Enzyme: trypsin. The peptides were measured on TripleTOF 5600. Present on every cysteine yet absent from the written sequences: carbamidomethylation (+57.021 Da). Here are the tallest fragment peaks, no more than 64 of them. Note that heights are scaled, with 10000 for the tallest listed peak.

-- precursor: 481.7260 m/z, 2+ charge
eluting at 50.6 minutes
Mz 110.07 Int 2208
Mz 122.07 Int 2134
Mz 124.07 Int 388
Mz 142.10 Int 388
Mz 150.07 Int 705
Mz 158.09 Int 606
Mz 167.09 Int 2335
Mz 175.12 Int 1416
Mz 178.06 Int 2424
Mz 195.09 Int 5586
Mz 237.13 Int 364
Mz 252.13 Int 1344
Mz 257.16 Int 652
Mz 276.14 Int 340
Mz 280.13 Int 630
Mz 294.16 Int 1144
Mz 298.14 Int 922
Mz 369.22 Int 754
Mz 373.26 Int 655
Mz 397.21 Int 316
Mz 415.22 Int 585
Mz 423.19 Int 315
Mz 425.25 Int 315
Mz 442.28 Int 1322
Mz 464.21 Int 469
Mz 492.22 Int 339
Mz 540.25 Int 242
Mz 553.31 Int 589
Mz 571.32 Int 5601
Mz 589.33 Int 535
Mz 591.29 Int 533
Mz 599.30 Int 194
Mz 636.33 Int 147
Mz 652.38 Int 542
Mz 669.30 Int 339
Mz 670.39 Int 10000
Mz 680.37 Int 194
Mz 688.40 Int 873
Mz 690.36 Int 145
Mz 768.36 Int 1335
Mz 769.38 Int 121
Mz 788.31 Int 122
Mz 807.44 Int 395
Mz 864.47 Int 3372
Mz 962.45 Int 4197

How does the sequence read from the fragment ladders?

The precursor, m/z 481.7260 with charge state 2+, has neutral mass 961.437 Da.

y fragments, read from the C-terminus, starting with one water and one proton (19.018):
y1 175.12: +156.10 = R
y3 373.26: +198.14 = maybe V + V
y4 540.25: +166.99 = S(+79.97)
y5 669.30: +129.05 = E
y6 768.36: +99.06 = V
How far from the last y ion to MH+? 194.08 = a gap consistent with G + H

b series, read from the N-terminus, starting from a proton (1.007):
b2 195.09: +194.08 = a gap consistent with G + H
b3 294.16: +99.07 = V
b4 423.19: +129.03 = E

Together the steps give <194.08>VES[+79.9663]<198.14>R, with each open stretch written as its mass.

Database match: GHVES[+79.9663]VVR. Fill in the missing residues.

Gap 194.08 -> GH (194.080)
Gap 198.14 -> VV (198.137)
Calculated mass 961.438 Da; observed 961.437 Da.

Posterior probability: 99%
Identified fragments:
* 670.39 = y6-H3PO4
* 571.32 = y5-H3PO4
* 195.09 = b2
* 962.45 = p
* 167.09 = a2
* 110.07 = imm H
* 175.12 = y1
* 768.36 = y6
* 442.28 = y4-H3PO4
* 294.16 = b3
* 373.26 = y3
* 257.16 = y2-NH3
* 158.09 = y1-NH3
* 591.29 = b6-H3PO4
* 807.44 = y7-H3PO4
* 237.13 = HV internal
* 276.14 = b3-H2O
* 492.22 = b5-H3PO4
* 669.30 = y5
* 423.19 = b4
* 540.25 = y4
* 690.36 = b7-H3PO4